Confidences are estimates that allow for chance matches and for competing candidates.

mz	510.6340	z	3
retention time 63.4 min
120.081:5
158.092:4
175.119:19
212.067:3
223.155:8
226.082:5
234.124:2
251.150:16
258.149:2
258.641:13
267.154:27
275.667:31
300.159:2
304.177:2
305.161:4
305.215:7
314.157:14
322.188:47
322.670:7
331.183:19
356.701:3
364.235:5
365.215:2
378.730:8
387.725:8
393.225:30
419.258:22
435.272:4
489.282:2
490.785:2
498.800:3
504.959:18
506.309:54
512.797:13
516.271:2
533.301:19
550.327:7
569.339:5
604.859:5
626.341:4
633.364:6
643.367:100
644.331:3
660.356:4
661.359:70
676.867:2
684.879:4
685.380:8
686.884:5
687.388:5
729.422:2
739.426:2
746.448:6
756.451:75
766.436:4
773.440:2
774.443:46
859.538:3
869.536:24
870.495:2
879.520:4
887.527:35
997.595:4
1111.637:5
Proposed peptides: {"(tmtpro)-NNQLLHLAFR": "99%"}
Modifications: a TMTpro tag on the N-terminus
Chemical formula: C63[13C]7H113N19[15N]2O17
Theoretical neutral mass: 1528.8799 Da
Mass error: +0.2 ppm
Bonds covered: 9 of 9
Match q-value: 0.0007
Protein: Protein rogdi homolog (Rogdi, Q3TDK6)
Residues: 94-103
Species: Mus musculus
Neutral mass: 1528.880 Da
Explained peaks:
120.08 → imm(F)
158.09 → y1-NH3
175.12 → y1
223.16 → LH-CO internal
251.15 → LH internal
304.18 → y2-H2O
305.16 → y2-NH3
305.22 → whole tag
322.19 → y2
364.24 → LLH internal
378.73 → y6 2+
393.23 → y3
419.26 → b1
435.27 → y7 2+
489.28 → y4-NH3
490.79 → y8-NH3 2+
504.96 → precursor-NH3 3+
506.31 → y4
512.80 → b6 2+
516.27 → b2-NH3
533.30 → b2
569.34 → b7 2+
604.86 → b8 2+
626.34 → y5-NH3
633.36 → a3
643.37 → y5
644.33 → b3-NH3
661.36 → b3
739.43 → y6-NH3
746.45 → a4
756.45 → y6
774.44 → b4
859.54 → a5
869.54 → y7
870.50 → b5-NH3
887.53 → b5
997.60 → y8
1111.64 → y9

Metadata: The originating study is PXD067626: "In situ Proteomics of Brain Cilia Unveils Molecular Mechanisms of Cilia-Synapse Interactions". The sample was taken from Mus musculus. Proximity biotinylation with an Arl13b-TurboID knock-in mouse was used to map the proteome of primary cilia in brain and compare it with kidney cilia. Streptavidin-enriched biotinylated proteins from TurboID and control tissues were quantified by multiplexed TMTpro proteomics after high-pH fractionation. Recorded for this sample: extract: streptavidin-enriched biotinylated proteins; fraction: fraction 11. Proteins were cut into peptides with trypsin. The data were collected using HCD fragmentation.